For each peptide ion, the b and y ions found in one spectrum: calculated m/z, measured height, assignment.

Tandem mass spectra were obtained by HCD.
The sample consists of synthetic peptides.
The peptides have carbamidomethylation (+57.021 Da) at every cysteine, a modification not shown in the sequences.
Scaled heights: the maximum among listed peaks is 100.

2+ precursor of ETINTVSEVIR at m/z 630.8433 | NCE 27
(175.1190) 11 "y1"
(231.0975) 20 "b2"
(288.2030) 9 "y2"
(344.1816) 3 "b3"
(387.2714) 9 "y3"
(458.2245) 4 "b4"
(515.7982) 4 "y9^2"
(516.3140) 10 "y4"
(559.2722) 4 "b5"
(603.3461) 100 "y5"
(658.3406) 1 "b6"
(702.4145) 58 "y6"
(803.4622) 49 "y7"
(917.5051) 77 "y8"
(1030.5891) 18 "y9"

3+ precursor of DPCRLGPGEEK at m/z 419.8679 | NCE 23
(147.1128) 5 "y1"
(213.0870) 8 "b2"
(265.1130) 10 "b4^2"
(276.1554) 14 "y2"
(280.1397) 36 "y5^2"
(308.6505) 8 "y6^2"
(321.6550) 6 "b5^2"
(350.1658) 41 "b6^2"
(373.1176) 3 "b3"
(398.6922) 2 "b7^2"
(405.1980) 1 "y3"
(427.2029) 2 "b8^2"
(443.2431) 16 "y8^2"
(462.2195) 12 "y4"
(491.7242) 9 "b9^2"
(523.2584) 100 "y9^2"
(529.2188) 10 "b4"
(556.2455) 2 "b10^2"
(559.2722) 49 "y5"
(571.7848) 23 "y10^2"
(616.2937) 22 "y6"
(642.3028) 3 "b5"
(699.3243) 13 "b6"
(729.3777) 3 "y7"

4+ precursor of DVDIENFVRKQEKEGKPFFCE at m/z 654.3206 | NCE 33
(148.0604) 8 "y1"
(215.1026) 45 "b2"
(308.0911) 32 "y2"
(330.1296) 18 "b3"
(455.1595) 9 "y3"
(571.2710) 3 "y9^2"
(681.6754) 9 "y16^3"
(699.2807) 21 "y5"
(724.6896) 30 "y17^3"
(762.3843) 30 "y18^3"
(800.7266) 100 "y19^3"
(841.9196) 6 "y13^2"
(884.3971) 6 "y7"
(891.4538) 10 "y14^2"
(894.4498) 10 "b15^2"
(964.9880) 9 "y15^2"
(1022.0095) 21 "y16^2"
(1086.5308) 25 "y17^2"

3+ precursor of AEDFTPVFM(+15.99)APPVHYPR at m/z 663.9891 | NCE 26
(201.0870) 21 "b2"
(272.1717) 4 "y2"
(316.1139) 20 "b3"
(433.2376) 7 "y7^2"
(435.2350) 2 "y3"
(463.1823) 3 "b4"
(468.7561) 1 "y8^2"
(542.2739) 2 "y9^2"
(564.2300) 9 "b5"
(572.2939) 4 "y4"
(615.8080) 15 "y10^2"
(665.3423) 3 "y11^2"
(713.8687) 100 "y12^2"
(764.3925) 25 "y13^2"
(768.4152) 3 "y6"
(837.9267) 8 "y14^2"
(865.4679) 22 "y7"
(895.4402) 23 "y15^2"
(936.5050) 7 "y8"
(1083.5404) 4 "y9"
(1230.6088) 3 "y10"
(1426.7300) 1 "y12"

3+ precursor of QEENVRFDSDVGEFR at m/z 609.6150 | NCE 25
(175.1190) 4 "y1"
(254.6293) 1 "y4^2"
(258.1085) 9 "b2"
(304.1635) 9 "y5^2"
(322.1874) 26 "y2"
(387.1510) 1 "b3"
(405.1931) 1 "y7^2"
(451.2299) 8 "y3"
(508.2514) 100 "y4"
(536.2407) 3 "y9^2"
(607.3198) 33 "y5"
(610.7626) 4 "b10^2"
(614.2913) 62 "y10^2"
(663.8255) 20 "y11^2"
(720.8469) 29 "y12^2"
(722.3468) 13 "y6"
(785.3682) 47 "y13^2"
(809.3788) 14 "y7"
(849.8895) 13 "y14^2"
(924.4058) 4 "y8"
(1071.4741) 3 "y9"